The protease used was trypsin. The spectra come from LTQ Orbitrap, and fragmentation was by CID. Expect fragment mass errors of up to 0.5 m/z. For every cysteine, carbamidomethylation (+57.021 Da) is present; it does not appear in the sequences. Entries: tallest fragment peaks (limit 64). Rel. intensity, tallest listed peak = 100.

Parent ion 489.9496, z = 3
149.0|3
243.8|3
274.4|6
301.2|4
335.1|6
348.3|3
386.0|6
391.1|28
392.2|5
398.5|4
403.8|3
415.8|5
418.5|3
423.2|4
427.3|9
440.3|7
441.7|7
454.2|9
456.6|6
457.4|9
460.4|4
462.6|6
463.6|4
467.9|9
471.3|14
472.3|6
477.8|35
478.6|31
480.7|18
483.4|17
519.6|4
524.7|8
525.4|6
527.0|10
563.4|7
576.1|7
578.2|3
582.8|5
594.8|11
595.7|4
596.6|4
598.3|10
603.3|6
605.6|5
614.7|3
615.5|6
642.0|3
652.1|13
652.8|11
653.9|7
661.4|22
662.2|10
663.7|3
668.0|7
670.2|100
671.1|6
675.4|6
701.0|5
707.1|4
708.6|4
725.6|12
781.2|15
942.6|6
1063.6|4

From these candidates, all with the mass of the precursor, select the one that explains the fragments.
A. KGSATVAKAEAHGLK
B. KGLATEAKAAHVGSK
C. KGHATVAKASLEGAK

The answer is KGSATVAKAEAHGLK, option A. The matched b and y ions number 12 for A, 8 for B and 6 for C.

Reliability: near certain
Peak labels:
454.2 y4
525.4 y5
598.3 y12++
642.0 y13++
670.2 y14++
615.5 b7
427.3 y8++ or b5-H2O
652.8 b14-H2O++ or b14-NH3++
661.4 b14++ or y14-H2O++
725.6 y7 or b8-H2O